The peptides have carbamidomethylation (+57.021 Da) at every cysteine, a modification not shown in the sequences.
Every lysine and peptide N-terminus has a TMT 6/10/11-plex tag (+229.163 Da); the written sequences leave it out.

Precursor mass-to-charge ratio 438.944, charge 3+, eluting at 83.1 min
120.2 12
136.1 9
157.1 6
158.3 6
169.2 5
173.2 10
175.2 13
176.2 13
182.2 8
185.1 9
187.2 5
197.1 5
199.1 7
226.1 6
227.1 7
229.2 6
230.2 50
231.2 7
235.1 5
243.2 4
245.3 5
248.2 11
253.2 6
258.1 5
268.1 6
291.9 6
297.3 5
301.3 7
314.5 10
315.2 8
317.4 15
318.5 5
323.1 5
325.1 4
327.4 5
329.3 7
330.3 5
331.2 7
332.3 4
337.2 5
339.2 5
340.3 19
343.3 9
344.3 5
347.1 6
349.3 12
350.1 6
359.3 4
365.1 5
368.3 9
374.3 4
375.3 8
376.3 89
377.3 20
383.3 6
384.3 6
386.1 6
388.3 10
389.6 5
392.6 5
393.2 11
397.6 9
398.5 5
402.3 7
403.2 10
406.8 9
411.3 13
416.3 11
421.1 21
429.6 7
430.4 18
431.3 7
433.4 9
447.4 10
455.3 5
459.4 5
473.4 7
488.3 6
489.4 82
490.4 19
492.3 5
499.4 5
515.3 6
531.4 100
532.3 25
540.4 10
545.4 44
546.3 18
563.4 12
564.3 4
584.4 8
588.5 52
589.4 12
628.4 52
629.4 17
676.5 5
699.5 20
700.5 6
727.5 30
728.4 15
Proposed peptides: {"WDPVVLK": "98%"}
Formula: C58[13C]8H105N11[15N]2O14; Monoisotopic mass: 1313.8113 Da; Backbone bonds with an ion: 6 of 6; Source protein: U3 small nucleolar RNA-associated protein 14 homolog A (UTP14A, Q9BVJ6); Residues: 144-150; Protein's organism: Homo sapiens; Measured neutral mass: 1313.810 Da
Explained peaks:
m/z 376.3: y1+
m/z 489.4: y2+
m/z 588.5: y3+
m/z 416.3: b1+
m/z 531.4: b2+
m/z 628.4: b3+
m/z 727.5: b4+
m/z 388.3: a1+
m/z 377.3: y1+ 13C
m/z 490.4: y2+ 13C
m/z 532.3: b2+ 13C
m/z 589.4: y3+ 13C
m/z 629.4: b3+ 13C
m/z 728.4: b4+ 13C

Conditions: The origin of the sample is Homo sapiens. Proteins were cut into peptides with trypsin. For these measurements the instrument was Orbitrap Fusion and fragmentation was done by HCD. MS2 resolution: low (0.5 m/z tolerance).